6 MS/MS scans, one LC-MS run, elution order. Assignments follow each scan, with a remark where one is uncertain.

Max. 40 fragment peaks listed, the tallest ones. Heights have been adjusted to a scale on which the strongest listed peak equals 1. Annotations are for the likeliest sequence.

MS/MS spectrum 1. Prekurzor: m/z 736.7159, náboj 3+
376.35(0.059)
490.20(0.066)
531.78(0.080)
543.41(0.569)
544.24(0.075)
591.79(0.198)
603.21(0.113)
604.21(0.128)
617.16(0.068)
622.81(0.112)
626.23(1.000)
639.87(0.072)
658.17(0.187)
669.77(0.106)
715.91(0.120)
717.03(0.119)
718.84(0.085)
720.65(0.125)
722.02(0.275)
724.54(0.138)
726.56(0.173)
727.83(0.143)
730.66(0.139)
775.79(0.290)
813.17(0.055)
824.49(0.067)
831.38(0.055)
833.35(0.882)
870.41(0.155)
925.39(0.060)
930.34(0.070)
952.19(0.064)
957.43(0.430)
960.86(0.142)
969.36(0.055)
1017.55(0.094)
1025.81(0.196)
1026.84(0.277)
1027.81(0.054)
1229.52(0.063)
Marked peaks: 543.41 -> y5+, 658.17 -> y6+, 870.41 -> y8+, 957.43 -> y9+, 639.87 -> y12++, 831.38 -> b7+, 930.34 -> b8+, 626.23 -> b11++, 669.77 -> b12++, 718.84 -> b13++, 775.79 -> b14++, 925.39 -> b17++, 960.86 -> b18++, 1017.55 -> b19++, 833.35 -> b15++ or y16++, 730.66 -> p-H2O+++
Interpretation: [+229.1629]-GTGVVTSVPSDSPDDLAALR with a sodium ion in place of a proton (+21.982 Da) (unlocalised)
Conf.: weak
Not ruled out: n/a
Precursor neutral mass: 2207.126 Da

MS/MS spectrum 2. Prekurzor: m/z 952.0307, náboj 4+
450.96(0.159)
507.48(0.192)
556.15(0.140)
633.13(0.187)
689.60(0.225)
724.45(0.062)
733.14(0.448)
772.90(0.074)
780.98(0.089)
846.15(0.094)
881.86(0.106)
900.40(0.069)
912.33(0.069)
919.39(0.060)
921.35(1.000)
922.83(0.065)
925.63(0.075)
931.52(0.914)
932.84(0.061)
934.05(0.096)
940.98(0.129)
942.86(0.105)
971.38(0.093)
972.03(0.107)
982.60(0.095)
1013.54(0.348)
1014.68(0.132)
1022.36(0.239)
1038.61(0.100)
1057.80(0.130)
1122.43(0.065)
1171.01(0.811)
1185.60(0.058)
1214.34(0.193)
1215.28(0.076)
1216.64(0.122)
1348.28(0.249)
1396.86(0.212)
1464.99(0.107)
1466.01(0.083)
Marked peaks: 921.35 -> y16++, 971.38 -> y17++, 1057.80 -> y19++, 1171.01 -> y21++, 780.98 -> y21+++, 931.52 -> y26+++, 900.40 -> b4+, 450.96 -> b4++, 1013.54 -> b5+, 507.48 -> b5++, 556.15 -> b6++, 689.60 -> b9++, 1464.99 -> b10+, 733.14 -> b10++, 846.15 -> b12++, 881.86 -> b13++, 982.60 -> b15++, 1185.60 -> y10-H2O+, 633.13 -> b8++ or y4+, 1022.36 -> y18++ or b16-H2O++, 1214.34 -> y22++ or b20-H2O++, 1014.68 -> b5+ M+1, 1466.01 -> b10+ M+1
Interpretation: [+229.1629]-SK[+229.1629]PELPPGLSPEATTPVTPSRPEGGETGLSK[+229.1629] selected as M+1
Conf.: very weak
Not ruled out: n/a
Precursor neutral mass: 3804.094 Da (M+1 peak)

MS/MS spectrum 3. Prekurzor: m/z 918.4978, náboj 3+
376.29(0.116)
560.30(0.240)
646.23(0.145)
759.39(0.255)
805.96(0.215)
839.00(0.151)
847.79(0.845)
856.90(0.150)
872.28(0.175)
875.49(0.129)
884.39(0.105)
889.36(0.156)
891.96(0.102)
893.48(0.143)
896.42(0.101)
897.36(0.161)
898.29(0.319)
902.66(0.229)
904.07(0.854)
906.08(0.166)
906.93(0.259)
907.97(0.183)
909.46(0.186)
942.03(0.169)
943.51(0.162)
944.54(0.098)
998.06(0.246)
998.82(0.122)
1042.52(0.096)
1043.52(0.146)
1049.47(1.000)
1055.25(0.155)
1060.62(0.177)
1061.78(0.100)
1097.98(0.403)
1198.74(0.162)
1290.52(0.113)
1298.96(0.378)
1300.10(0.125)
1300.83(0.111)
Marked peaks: 376.29 -> y1+, 560.30 -> y3+, 1060.62 -> y8+, 805.96 -> y13++, 856.90 -> y14++, 906.08 -> y15++, 998.06 -> y17++, 646.23 -> b4+, 759.39 -> b5+, 943.51 -> b7+, 847.79 -> b14++, 904.07 -> b15++, 1097.98 -> b19++, 1043.52 -> y8-NH3+, 1042.52 -> b8+ or y8-H2O+, 944.54 -> b7+ M+1, 1061.78 -> y8+ M+1
Interpretation: [+229.1629]-ESSLILAVTPANMDLANSDALK[+229.1629] + a sodium ion in place of a proton (+21.982 Da) (site open)
Conf.: weak
Not ruled out: n/a
Precursor neutral mass: 2752.472 Da

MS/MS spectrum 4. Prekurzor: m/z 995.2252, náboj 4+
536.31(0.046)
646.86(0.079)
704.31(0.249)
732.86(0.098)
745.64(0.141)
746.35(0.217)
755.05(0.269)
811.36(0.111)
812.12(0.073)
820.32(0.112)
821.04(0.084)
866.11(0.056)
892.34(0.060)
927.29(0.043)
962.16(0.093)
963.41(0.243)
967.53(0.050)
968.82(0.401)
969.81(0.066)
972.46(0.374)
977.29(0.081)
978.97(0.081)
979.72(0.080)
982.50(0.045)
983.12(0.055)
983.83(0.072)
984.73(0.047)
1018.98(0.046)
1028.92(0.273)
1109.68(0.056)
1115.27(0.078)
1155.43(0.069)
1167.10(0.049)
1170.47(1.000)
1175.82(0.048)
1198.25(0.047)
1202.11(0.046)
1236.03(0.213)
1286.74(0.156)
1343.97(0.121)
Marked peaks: 536.31 -> y2+, 892.34 -> y5+, 972.46 -> y15++, 1028.92 -> y16++, 1170.47 -> y19++, 1236.03 -> y20++, 1343.97 -> y22++, 927.29 -> b6+, 1155.43 -> b8+, 646.86 -> b9++, 704.31 -> b10++, 755.05 -> b11++, 962.16 -> b15++, 746.35 -> y4-H2O+, 963.41 -> y15-H2O++ or y15-NH3++
Interpretation: [+229.1629]-AHC[+57.0215]LSEVEHDTMPADLPAIAADFVEDQEVC[+57.0215]K[+229.1629] + a sodium ion in place of a proton (+21.982 Da) (site open)
Conf.: weak
Not ruled out: n/a
Precursor neutral mass: 3976.872 Da

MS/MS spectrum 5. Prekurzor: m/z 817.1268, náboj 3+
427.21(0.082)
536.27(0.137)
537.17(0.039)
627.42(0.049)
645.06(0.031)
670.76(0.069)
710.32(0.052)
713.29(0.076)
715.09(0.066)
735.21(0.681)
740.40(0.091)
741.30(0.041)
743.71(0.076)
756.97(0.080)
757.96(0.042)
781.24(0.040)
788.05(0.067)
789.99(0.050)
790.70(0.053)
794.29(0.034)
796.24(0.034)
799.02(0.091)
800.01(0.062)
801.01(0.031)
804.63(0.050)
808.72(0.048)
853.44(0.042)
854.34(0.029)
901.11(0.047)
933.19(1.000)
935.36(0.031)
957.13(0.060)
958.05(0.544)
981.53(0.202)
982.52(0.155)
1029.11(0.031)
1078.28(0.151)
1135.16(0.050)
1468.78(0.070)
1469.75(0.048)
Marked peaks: 536.27 -> y5+, 1468.78 -> y13+, 735.21 -> y13++, 799.02 -> y14++, 627.42 -> b4+, 740.40 -> b5+, 853.44 -> b6+, 427.21 -> b6++, 981.53 -> b7+, 788.05 -> b12++, 901.11 -> b14++, 958.05 -> b15++, 1078.28 -> b18++, 789.99 -> y14-H2O++, 537.17 -> y5+ M+1, 741.30 -> b5+ M+1, 854.34 -> b6+ M+1, 982.52 -> b7+ M+1, 1469.75 -> y13+ M+1
Interpretation: [+229.1629]-ILGNLLQPPNERPELPSGLY
Conf.: strong
Not ruled out: n/a
Mass error: +0.3 ppm | Intensity explained: 56% | Bonds covered: 8 of 19 | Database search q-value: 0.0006 | Organism: Mus musculus | Precursor neutral mass: 2448.359 Da

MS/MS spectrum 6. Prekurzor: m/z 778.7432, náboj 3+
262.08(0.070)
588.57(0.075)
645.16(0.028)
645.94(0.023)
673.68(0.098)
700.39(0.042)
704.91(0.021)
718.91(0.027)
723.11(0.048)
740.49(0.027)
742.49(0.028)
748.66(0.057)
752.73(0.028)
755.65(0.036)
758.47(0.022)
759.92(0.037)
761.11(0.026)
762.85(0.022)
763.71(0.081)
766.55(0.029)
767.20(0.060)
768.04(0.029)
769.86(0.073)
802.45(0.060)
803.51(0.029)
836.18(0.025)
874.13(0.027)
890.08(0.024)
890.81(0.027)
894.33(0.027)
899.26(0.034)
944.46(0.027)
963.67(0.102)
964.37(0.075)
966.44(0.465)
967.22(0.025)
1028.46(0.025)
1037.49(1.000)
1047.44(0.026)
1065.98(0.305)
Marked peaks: 262.08 -> y2+, 802.45 -> b5+, 673.68 -> b10++, 723.11 -> b11++, 963.67 -> b15++, 1037.49 -> b16++, 1065.98 -> b17++, 803.51 -> b5+ M+1
Interpretation: [+229.1629]-QFPTVPYLLGVTNHEFGW
Conf.: moderate
Not ruled out: n/a
Precursor neutral mass: 2333.208 Da

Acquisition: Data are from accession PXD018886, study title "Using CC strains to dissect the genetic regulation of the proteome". The biological source of the sample is Mus musculus. Experimental condition: material: liver; strain: Collaborative Cross inbred strains (mixed); mixed: 10 Collaborative Cross mice of both sexes plus pooled reference channel. Proteolytic enzyme: trypsin. Spectra were recorded on Orbitrap Fusion Lumos using CID fragmentation. Fragment masses are of low resolution, good to about 0.5 m/z.